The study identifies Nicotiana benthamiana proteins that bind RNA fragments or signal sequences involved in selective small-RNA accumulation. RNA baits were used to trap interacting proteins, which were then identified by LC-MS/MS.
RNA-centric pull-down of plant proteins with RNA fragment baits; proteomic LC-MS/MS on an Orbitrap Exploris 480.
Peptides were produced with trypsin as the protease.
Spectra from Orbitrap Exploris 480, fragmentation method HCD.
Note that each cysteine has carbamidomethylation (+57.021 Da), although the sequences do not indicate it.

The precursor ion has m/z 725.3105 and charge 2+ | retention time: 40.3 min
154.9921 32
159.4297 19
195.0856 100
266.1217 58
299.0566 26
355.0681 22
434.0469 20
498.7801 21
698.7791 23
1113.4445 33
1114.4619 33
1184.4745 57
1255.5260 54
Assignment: GHAAGQGGSCGFGMR
Certainty: weak, 60%
Alternatives: anything else - weak, 40%
Observed mass: 1448.606 Da
Assigned peaks: 195.0856 (b2) | 266.1217 (b3) | 1113.4445 (y11) | 1184.4745 (y12) | 1255.5260 (y13)